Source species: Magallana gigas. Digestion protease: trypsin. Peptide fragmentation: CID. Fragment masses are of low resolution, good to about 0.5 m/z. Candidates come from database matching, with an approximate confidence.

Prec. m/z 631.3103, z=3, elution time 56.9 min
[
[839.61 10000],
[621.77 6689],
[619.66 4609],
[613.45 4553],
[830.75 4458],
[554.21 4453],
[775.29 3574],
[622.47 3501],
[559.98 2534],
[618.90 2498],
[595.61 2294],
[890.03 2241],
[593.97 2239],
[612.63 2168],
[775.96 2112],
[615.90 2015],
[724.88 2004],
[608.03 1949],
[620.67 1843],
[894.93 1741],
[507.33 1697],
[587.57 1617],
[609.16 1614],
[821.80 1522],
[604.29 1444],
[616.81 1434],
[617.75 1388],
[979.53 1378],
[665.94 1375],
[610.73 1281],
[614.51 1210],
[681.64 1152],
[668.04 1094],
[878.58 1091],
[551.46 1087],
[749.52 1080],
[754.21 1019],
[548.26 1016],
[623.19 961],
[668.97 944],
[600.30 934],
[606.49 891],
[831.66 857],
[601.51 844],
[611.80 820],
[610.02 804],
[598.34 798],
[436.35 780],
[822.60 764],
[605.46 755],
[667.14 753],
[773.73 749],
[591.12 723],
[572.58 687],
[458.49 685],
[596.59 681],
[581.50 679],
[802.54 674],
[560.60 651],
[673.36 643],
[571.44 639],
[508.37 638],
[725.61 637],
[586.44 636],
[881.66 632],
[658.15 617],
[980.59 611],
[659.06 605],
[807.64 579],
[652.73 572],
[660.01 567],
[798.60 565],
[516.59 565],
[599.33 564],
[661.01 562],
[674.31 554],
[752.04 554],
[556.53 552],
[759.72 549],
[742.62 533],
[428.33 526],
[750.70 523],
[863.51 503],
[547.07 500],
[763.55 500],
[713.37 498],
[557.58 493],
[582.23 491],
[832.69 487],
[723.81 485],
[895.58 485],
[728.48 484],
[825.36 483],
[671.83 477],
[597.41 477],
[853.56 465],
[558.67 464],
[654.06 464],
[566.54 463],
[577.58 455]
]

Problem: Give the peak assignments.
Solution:
mz,ion
551.46,y9^2
608.03,y10^2 +L
681.64,y11^2 +M[Oxidation]
724.88,y12^2 +S
775.29,y13^2 +T
839.61,y14^2 +Q
890.03,y15^2 +T
554.21,y4-18 or y14-18^3

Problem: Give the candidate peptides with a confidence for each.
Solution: ITQTSM[Oxidation]LGELDDHFLR (good, 90%)

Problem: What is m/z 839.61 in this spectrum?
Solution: m/z 839.61 is due to y14^2, that is, the last 14 residues (QTSMLGELDDHFLR), charge 2+.

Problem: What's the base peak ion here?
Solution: m/z 839.61 is due to y14^2, that is, the last 14 residues (QTSMLGELDDHFLR), charge 2+.

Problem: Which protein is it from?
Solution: ER membrane protein complex subunit 1 (CGI_10002987, K1RUM2), residues 607 to 622; it is shared, with other genes numbering 4.